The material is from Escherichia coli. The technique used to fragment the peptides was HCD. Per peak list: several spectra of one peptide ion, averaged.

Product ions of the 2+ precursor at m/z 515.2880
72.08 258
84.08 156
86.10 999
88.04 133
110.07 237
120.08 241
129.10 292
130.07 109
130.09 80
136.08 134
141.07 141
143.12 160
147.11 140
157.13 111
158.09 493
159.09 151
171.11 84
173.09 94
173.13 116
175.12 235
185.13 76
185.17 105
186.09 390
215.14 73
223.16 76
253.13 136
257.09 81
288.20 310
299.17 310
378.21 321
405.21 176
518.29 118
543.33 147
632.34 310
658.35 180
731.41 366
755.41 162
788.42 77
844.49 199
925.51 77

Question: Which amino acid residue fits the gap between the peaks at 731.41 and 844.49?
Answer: Observed 113.08, residue mass 113.08, matched to leucine or isoleucine (L/I).

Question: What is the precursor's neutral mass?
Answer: With 1.00728 as the proton mass, (m/z − 1.00728) × 2 = 1028.561 Da.

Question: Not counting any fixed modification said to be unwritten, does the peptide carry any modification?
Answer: No modification to report.

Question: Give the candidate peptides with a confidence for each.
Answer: NALVNLGNSK, probability 99%

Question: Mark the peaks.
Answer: 72.08 [imm V]; 84.08 [imm K-NH3]; 86.10 [imm L/I]; 129.10 [y1-H2O]; 130.09 [y1-NH3]; 143.12 [internal LG-CO]; 147.11 [y1]; 157.13 [internal AL-CO]; 158.09 [a2]; 159.09 [a2 iso1]; 171.11 [internal LG]; 185.13 [internal AL]; 186.09 [b2]; 299.17 [b3]; 405.21 [y4]; 518.29 [y5]; 632.34 [y6]; 731.41 [y7]; 844.49 [y8]

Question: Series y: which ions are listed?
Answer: y1, y4, y5, y6, y7 and y8.

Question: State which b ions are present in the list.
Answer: b2 and b3.